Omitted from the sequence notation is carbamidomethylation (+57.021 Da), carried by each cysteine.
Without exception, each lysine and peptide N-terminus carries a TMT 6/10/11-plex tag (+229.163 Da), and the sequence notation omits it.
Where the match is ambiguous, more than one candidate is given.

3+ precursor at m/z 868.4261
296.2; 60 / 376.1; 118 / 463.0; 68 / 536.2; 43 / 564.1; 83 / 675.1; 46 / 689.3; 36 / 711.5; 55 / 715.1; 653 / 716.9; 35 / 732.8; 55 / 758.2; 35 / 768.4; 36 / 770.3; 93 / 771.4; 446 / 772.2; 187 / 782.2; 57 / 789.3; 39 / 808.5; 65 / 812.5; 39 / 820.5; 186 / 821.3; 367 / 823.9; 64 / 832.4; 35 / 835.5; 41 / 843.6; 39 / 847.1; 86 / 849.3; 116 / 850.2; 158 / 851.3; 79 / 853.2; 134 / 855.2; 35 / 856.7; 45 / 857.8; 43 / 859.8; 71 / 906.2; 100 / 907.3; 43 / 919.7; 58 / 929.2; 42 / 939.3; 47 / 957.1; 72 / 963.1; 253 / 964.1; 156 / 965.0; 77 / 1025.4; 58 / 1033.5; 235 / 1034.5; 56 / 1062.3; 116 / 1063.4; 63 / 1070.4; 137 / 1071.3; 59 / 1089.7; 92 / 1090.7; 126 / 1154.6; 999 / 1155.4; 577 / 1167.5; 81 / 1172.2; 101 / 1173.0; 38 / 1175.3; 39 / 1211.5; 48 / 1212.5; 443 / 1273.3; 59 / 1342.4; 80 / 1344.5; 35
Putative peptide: QLGDNEAITQEIVGCAHLENY
Confidence in the match: confident
Also possible: nothing close
Mods: only the fixed ones
Elemental formula: C108[13C]4H176N29[15N]O39S
Theoretical neutral mass: 2602.2536 Da
Precursor mass error: +1.1 ppm
Bonds covered: 12 of 20
Protein's organism: Homo sapiens
Neutral mass: 2602.256 Da
Residues whose order the peaks leave open: Q1-A7, Q10-E11, C15-A16
What each peak is: 675.1 y5 | 715.1 b11^2 | 716.9 y12^2 | 771.4 b12^2 | 821.3 b13^2 | 823.9 y14^2 | 849.3 b14^2 | 850.2 y15-H2O^2 | 906.2 y7 | 907.3 y7 13C | 939.3 b7-H2O | 963.1 y8 | 964.1 y8 13C | 1033.5 b17^2 | 1062.3 y9 | 1063.4 y9 13C | 1070.4 b8 | 1071.3 b8 13C | 1089.7 b18^2 | 1154.6 b19^2 | 1175.3 y10 | 1211.5 b20^2

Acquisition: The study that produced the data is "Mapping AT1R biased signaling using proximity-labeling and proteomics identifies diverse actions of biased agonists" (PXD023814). Species: Homo sapiens. The sample: material: cells (streptavidin-enriched proximity-labeled proteins); genotype: doxycycline-inducible AT1R-APEX overexpression; extract: biotin-streptavidin enrichment; method: TMT multiplexed labeling, Orbitrap. Proteins were digested with trypsin. The experiment used CID for fragmentation. The fragment scans are low resolution (about ±0.5 m/z).